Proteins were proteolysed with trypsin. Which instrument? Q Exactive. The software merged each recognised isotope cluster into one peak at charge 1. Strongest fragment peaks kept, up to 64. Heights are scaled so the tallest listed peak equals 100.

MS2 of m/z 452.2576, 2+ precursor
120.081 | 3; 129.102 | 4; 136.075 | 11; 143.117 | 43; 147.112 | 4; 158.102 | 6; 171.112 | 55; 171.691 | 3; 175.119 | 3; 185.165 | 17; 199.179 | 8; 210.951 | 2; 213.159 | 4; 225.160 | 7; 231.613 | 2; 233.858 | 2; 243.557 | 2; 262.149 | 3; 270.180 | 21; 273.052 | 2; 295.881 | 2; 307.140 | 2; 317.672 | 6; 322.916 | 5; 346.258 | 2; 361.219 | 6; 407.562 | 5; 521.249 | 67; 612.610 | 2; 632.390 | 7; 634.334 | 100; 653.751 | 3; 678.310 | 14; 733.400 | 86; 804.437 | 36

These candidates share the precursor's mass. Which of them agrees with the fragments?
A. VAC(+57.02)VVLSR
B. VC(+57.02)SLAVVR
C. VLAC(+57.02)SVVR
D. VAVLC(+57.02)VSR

D
How many b and y ions does each candidate match? 5 for A, 2 for B, 3 for C and 10 for D.

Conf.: secure
Peaks accounted for: 143.117 is a2, 171.112 is b2, 175.119 is y1, 185.165 is internal VL-28, 213.159 is internal VL, 262.149 is y2, 270.180 is b3, 317.672 is y5^2+, 361.219 is y3, 521.249 is y4, 634.334 is y5, 733.400 is y6, 804.437 is y7